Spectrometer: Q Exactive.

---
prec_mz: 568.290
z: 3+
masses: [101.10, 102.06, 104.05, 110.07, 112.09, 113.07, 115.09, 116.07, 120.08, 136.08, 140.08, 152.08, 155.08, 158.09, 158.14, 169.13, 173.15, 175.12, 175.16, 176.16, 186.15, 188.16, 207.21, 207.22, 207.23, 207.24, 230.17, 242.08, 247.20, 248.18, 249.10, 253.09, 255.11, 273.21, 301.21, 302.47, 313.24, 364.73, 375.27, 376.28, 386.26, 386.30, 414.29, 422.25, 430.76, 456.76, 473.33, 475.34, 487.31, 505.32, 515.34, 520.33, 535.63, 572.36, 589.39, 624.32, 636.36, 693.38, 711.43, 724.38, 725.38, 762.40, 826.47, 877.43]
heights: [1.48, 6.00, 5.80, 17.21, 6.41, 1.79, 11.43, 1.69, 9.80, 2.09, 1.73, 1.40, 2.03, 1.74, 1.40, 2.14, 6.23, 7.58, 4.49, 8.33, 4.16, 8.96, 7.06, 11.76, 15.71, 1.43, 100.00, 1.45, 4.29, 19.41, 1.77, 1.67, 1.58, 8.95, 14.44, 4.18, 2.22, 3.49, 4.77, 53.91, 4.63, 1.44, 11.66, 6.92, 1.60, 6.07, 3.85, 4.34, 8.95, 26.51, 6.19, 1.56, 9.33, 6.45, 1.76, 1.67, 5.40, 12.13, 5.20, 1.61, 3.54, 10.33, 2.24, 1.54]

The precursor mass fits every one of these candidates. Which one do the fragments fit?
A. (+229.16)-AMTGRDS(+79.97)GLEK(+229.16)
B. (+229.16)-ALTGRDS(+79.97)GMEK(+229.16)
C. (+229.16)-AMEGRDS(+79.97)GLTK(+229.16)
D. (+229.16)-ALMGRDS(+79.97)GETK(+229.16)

Option B, (+229.16)-ALTGRDS(+79.97)GMEK(+229.16).

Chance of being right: 0.99
Fragment annotation:
102.06,immonium E
104.05,immonium M
112.09,immonium R-NH3
230.17,tag ion
273.21,a(1)
301.21,b(1)
364.73,b(5)++
376.28,y(1)
386.30,a(2)
414.29,b(2)
422.25,b(6)++
456.76,b(7)-H3PO4++
487.31,y(2)-H2O
505.32,y(2)
515.34,b(3)
535.63,precursor-H3PO4+++
572.36,b(4)
636.36,y(3)
693.38,y(4)
711.43,b(5)-NH3
762.40,y(5)-H3PO4
826.47,b(6)-NH3
877.43,y(6)-H3PO4